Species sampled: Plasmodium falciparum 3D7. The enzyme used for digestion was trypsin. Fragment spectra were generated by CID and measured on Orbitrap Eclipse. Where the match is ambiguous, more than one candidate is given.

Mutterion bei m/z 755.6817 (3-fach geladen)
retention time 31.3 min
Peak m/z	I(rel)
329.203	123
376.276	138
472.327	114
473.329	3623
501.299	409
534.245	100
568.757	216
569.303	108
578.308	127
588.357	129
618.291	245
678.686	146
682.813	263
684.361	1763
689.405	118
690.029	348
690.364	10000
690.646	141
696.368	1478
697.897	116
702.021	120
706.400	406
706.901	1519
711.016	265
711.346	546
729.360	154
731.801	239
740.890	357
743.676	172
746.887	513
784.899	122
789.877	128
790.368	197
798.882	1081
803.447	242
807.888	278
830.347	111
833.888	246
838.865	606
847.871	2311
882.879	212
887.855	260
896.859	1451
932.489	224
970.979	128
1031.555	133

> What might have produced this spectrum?
(tmt)-RDRS(ph)ENS(ph)VENTDPK(tmt) (confident, 99%)

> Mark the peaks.
- 376.276: y1
- 473.329: y2
- 588.357: y3
- 689.405: y4
- 803.447: y5
- 932.489: y6
- 1031.555: y7
- 882.879: y12^2+
- 501.299: b2
- 329.203: b3^2+
- 534.245: b6^2+
- 731.801: b9^2+
- 896.859: b12^2+
- 833.888: y12-98^2+
- 568.757: b7-98^2+
- 618.291: b8-98^2+
- 682.813: b9-98^2+
- 830.347: b11-18^2+
- 847.871: b12-98^2+
- 887.855: b12-18^2+

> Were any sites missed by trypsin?
Yes; the enzyme missed 2, after R1 and R3.

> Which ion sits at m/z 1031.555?
At m/z 1031.555 the ion is y7, which denotes the last 7 residues (VENTDPK), charge 1+.

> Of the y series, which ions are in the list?
y1, y2, y3, y4, y5, y6, y7 and y12.

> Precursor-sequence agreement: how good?
Using the theoretical m/z of 755.6820, one obtains an error of -0.4 ppm.